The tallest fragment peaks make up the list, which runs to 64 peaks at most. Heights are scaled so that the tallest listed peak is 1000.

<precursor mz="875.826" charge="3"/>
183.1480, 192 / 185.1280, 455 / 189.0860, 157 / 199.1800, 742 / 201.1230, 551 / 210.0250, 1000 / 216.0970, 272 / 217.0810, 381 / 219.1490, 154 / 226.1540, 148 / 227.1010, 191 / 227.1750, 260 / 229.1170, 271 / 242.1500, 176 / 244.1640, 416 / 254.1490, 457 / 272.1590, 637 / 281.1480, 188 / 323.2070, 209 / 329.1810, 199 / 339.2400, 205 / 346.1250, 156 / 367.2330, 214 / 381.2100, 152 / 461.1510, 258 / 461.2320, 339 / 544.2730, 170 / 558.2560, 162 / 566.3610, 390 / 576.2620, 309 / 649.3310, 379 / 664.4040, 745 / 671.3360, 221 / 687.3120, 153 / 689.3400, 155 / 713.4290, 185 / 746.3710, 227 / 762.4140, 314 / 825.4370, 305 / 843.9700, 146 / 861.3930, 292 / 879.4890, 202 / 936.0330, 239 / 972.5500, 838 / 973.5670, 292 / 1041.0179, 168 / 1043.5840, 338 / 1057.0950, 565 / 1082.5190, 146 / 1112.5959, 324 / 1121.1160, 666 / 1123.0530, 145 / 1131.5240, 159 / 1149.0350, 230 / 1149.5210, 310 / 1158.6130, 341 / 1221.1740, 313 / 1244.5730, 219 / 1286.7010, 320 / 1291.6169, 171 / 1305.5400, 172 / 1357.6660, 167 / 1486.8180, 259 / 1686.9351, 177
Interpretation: IASIQNQLASLSIKDAPIIGSFNPK, very strong, 99%
PTMs: none
Molecular formula: C118H197N31O36
Calculated mass: 2624.4538 Da
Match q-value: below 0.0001
Precursor neutral mass: 2624.456 Da
Peak assignments: 244.1640 [y2], 649.3310 [y6], 762.4140 [y7], 972.5500 [y9], 1043.5840 [y10], 1158.6130 [y11], 1286.7010 [y12], 1486.8180 [y14], 1686.9351 [y16], 843.9700 [y16++], 879.4890 [y17++], 936.0330 [y18++], 1057.0950 [y20++], 1121.1160 [y21++], 1221.1740 [y23++], 185.1280 [b2], 272.1590 [b3], 226.1540 [y2-H2O], 1112.5959 [y21-NH3++], 254.1490 [b3-H2O], 367.2330 [b4-H2O], 329.1810 [SIQ internal]

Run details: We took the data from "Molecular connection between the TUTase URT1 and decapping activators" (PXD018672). Organism: Arabidopsis thaliana. The peptides come from proteins digested with trypsin.